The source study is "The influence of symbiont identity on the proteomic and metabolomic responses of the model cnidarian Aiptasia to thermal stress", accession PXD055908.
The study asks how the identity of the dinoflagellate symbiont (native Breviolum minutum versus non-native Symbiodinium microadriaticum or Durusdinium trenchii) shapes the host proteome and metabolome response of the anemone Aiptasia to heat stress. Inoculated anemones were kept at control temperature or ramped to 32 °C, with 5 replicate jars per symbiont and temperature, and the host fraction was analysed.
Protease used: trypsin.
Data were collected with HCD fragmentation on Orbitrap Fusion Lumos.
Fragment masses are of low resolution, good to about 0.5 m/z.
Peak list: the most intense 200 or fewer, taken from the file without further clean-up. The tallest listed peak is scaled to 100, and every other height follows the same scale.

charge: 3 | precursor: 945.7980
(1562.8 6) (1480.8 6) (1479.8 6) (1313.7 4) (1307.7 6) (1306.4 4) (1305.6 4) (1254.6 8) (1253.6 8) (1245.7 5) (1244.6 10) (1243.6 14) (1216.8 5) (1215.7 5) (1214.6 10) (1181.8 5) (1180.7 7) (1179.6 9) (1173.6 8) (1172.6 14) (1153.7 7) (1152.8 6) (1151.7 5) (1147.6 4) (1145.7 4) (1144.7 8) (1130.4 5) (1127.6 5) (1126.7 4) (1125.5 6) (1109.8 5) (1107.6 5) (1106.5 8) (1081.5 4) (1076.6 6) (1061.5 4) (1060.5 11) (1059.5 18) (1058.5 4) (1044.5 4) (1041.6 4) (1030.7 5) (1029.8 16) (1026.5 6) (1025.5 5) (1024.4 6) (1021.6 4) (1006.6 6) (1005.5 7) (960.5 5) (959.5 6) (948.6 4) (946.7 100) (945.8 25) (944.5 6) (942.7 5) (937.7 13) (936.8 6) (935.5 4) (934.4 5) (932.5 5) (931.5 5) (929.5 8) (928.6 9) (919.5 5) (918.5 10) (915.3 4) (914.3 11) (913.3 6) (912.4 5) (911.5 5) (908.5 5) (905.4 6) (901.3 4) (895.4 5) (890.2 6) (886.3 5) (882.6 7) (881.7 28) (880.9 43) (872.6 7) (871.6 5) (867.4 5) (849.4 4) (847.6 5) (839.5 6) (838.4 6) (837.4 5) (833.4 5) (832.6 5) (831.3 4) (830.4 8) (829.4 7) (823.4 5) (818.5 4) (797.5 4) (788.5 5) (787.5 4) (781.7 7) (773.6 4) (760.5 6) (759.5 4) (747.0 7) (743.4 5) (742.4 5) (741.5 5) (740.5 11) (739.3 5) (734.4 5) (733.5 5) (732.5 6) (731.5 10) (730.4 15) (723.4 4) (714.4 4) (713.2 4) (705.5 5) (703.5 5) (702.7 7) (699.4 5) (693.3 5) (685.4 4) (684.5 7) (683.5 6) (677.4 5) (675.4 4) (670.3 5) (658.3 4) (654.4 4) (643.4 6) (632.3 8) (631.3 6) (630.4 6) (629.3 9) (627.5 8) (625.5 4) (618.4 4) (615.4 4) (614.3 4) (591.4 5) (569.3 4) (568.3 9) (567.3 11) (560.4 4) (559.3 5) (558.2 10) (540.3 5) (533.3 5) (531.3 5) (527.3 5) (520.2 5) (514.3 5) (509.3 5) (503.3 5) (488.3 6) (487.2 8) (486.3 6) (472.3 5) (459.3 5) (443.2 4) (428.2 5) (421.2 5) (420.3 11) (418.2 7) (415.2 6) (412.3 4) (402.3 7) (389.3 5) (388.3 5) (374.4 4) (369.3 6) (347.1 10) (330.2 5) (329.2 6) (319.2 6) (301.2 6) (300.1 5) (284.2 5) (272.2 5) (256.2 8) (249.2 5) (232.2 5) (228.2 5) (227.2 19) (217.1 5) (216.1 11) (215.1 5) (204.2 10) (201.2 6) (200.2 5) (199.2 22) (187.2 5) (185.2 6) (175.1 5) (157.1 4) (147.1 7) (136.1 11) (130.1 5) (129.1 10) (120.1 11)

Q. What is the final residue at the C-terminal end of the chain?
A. The residue is lysine (K).

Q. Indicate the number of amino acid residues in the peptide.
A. The peptide has 26 residues.

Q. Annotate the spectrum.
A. imm(F) 120.1 | imm(Y) 136.1 | y1 147.1 | y2-NH3 187.2 | a2 199.2 | y2 204.2 | b2 227.2 | y3-H2O 301.2 | y3 319.2 | y4-H2O 402.3 | y4 420.3 | y5 567.3 | y6 730.4 | b14 2+ 740.5 | b7 787.5 | b16 2+ 832.6 | b18-H2O 2+ 937.7 | b9 959.5 | y9 1059.5 | y9 isotope 1060.5 | y21 2+ 1152.8 | y10 1172.6 | y10 isotope 1173.6 | b11 1179.6 | b11 isotope 1180.7 | y11 1243.6 | y11 isotope 1244.6 | b14 1479.8 | b14 isotope 1480.8

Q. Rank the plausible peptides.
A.
#1 ILFTGVRGDGYQGDIAIDDVYFTDGK: firm

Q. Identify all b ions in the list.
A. b2, b7, b9, b11, b14 and b16.

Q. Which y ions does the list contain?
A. y1, y2, y3, y4, y5, y6, y9, y10, y11 and y21.

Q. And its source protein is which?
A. Metalloendopeptidase (A0A913X9E2), residues 416 to 441 (not unique: other genes encoding it, 1).